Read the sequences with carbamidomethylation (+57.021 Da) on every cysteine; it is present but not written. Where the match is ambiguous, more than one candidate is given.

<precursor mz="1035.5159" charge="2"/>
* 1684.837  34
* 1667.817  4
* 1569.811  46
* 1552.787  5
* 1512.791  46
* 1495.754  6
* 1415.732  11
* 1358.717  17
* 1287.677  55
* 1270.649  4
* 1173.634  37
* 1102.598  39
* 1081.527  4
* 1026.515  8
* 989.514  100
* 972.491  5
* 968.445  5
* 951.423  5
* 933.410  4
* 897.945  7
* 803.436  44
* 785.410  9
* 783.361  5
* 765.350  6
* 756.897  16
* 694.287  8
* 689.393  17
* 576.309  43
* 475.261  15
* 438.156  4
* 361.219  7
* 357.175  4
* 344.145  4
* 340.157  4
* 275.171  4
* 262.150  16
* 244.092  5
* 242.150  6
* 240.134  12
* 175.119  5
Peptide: GSLQDGPGANAIWNITNVSR
ID confidence: near certain, 99%
Next best: -
Mods: none
Formula: C88H140N28O30
Monoisotopic mass: 2069.0290 Da
Backbone bonds with an ion: 16 of 19
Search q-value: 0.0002
Protein: Thiol oxidoreductase (PBR_0669, D8DZR2)
Stretches of unproven order: G1-Q4
Identified fragments:
989.514 → y8+
1287.677 → y11+
1512.791 → y14+
1569.811 → y15+
803.436 → y7+
576.309 → y5+
1102.598 → y9+
1173.634 → y10+
1684.837 → y16+
1358.717 → y12+
689.393 → y6+
756.897 → y14++
262.150 → y2+
475.261 → y4+
240.134 → b3-H2O+
1415.732 → y13+
785.410 → y15++
1026.515 → precursor-H2O++
361.219 → y3+
897.945 → y17-H2O++
242.150 → int. LQ
765.350 → b9-H2O+
1495.754 → y14-NH3+
175.119 → y1+
972.491 → y8-NH3+
968.445 → b11+
783.361 → b9+
244.092 → int. QD
951.423 → b11-NH3+
1552.787 → y15-NH3+
1081.527 → b12+
1667.817 → y16-NH3+
1270.649 → y11-NH3+
357.175 → int. LQD

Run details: Sample source (organism): Segatella baroniae B14. Conditions of this sample: strain: B14; material: cells; medium: M2-B. The proteins had been digested by trypsin. Fragmentation: HCD; instrument: Q Exactive HF.